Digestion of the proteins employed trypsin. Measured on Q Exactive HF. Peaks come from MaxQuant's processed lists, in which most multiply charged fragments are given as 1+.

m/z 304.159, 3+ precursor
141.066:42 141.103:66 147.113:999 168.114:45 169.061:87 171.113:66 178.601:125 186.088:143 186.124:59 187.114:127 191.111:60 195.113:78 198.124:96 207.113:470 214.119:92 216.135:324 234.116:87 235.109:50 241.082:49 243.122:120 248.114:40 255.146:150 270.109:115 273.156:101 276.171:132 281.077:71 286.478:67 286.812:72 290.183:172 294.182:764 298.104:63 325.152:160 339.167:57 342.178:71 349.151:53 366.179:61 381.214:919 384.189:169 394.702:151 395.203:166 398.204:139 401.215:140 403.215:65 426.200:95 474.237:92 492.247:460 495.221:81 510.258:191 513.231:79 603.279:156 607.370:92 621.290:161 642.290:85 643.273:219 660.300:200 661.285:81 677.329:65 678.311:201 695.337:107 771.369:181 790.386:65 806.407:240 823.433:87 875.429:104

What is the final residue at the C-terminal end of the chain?
Lysine (K)

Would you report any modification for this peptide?
No, none.

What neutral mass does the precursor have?
First m/z − 1.00728, then × 3: 909.455 Da.

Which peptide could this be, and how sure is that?
SKGQESFK
How sure: confident

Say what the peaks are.
147.113: y1
294.182: y2
381.214: y3
191.111: y3++
510.258: y4
695.337: y6
823.433: y7
216.135: b2
273.156: b3
401.215: b4
276.171: y2-H2O
492.247: y4-H2O
621.290: y5-NH3
677.329: y6-H2O
678.311: y6-NH3
339.167: y6-H2O++
806.407: y7-NH3
403.215: y7-H2O++
198.124: b2-H2O
255.146: b3-H2O
384.189: b4-NH3
513.231: b5-NH3
186.088: internal-GQ
186.124: internal-KG
207.113: internal-SF-CO
235.109: internal-SF

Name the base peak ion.
Ion y1 is the peak at m/z 147.113: the last residue (K), charge 1+.

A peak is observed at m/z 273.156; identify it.
The annotation at m/z 273.156 is b3, which stands for the first 3 residues (SKG), charge 1+.